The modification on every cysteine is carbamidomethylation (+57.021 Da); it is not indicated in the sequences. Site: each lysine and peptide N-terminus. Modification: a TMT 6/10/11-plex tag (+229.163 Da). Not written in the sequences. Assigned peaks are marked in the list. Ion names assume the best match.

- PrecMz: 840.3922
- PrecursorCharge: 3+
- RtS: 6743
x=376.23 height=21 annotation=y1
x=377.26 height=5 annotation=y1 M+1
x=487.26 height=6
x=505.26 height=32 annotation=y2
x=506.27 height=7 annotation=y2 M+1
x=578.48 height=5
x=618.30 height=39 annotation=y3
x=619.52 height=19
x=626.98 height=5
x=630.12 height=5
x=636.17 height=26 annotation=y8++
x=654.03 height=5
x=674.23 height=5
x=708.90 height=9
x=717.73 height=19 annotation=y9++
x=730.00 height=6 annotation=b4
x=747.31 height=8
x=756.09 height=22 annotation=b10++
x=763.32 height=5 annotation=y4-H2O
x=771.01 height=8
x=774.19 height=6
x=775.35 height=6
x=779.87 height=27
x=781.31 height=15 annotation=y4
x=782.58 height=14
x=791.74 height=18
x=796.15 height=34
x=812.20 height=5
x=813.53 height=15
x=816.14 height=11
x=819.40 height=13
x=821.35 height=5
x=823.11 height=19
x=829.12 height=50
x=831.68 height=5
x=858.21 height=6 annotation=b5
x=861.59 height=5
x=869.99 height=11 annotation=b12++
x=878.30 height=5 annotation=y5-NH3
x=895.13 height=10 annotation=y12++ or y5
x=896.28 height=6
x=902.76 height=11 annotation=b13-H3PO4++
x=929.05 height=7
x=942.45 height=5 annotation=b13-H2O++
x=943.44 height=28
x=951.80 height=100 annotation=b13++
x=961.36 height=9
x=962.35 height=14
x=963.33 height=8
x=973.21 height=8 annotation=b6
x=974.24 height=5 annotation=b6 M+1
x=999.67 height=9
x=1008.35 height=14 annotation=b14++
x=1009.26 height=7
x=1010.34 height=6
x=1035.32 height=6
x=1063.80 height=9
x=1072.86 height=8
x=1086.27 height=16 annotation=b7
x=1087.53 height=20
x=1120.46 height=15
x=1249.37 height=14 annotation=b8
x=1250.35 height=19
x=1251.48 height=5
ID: GS(+79.97)FEQDLYNM(+15.99)NNYLEK (confidence 95%)
Elemental formula: C102[13C]8H166N23[15N]2O38PS | Calculated monoisotopic mass: 2518.1493 Da | Error: +2.2 ppm | Bonds covered: 10 of 15 | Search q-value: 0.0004 | Species: Mus musculus | Precursor neutral mass: 2518.155 Da | Order taken from the database: G1-E4, N9-M10

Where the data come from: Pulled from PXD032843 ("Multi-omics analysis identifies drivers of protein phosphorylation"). The sample is from Mus musculus. The sample: strain: Collaborative Cross strains (mixed in multiplex); material: liver; treatment: fasted 6 hours; extract: Fe-NTA phosphopeptide enrichment; multiplexed samples: male and female mice of 58 Collaborative Cross strains plus pooled reference. The enzyme used for digestion was trypsin. Fragmentation | CID. MS2 resolution: low (0.5 m/z tolerance).